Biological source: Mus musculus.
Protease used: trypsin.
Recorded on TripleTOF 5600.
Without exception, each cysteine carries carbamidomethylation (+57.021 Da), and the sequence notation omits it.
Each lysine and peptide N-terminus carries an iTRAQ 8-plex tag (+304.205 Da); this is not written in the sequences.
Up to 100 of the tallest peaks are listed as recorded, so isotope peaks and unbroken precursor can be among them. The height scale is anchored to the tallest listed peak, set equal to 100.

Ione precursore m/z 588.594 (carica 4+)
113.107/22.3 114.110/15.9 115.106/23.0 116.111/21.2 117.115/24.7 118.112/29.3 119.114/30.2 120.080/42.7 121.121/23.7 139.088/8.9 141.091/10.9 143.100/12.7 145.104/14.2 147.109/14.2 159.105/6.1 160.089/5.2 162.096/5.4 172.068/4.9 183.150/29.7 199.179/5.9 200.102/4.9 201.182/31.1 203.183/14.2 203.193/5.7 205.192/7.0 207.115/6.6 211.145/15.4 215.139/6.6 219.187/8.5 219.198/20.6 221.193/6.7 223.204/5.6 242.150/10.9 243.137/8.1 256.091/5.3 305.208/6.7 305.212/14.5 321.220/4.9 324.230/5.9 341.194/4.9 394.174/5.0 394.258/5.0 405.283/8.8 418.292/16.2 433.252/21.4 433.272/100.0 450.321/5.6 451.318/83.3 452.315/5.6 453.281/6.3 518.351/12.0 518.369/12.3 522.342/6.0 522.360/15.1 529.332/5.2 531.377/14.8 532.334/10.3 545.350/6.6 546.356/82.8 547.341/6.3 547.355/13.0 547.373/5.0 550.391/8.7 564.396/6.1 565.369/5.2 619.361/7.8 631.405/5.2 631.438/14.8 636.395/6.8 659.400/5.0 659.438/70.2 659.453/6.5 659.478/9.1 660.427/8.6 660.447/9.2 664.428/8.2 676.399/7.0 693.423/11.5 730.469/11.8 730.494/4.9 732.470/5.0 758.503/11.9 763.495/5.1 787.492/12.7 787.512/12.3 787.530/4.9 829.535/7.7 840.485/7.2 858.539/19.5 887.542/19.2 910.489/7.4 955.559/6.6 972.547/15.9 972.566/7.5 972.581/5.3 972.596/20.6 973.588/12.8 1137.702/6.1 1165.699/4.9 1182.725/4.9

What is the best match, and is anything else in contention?
QLLQANPILESFGNAK
ID confidence: 99%

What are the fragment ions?
451.318 -> y1 +K, 522.360 -> y2 +A, 636.395 -> y3 +N, 693.423 -> y4 +G, 840.485 -> y5 +F, 433.272 -> b1 +Q, 546.356 -> b2 +L, 659.438 -> b3 +L, 787.492 -> b4 +Q, 858.539 -> b5 +A, 972.581 -> b6 +N, 1182.725 -> b8 +PI, 619.361 -> y3-NH3, 676.399 -> y4-NH3, 910.489 -> y6-NH3, 529.332 -> b2-NH3, 955.559 -> b6-NH3, 1165.699 -> b8-NH3, 405.283 -> a1, 518.369 -> a2, 631.438 -> a3, 183.150 -> int. PI-CO, 200.102 -> int. QA, 211.145 -> int. PI, 242.150 -> int. LQ, 324.230 -> int. PIL, 305.212 -> intact tag, 113.107 -> reporter ion, 114.110 -> reporter ion, 115.106 -> reporter ion, 116.111 -> reporter ion, 117.115 -> reporter ion, 118.112 -> reporter ion, 119.114 -> reporter ion, 121.121 -> reporter ion, 547.355 -> b2 iso1

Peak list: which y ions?
y1, y2, y3, y4 and y5.

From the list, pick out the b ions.
b1, b2, b3, b4, b5, b6 and b8.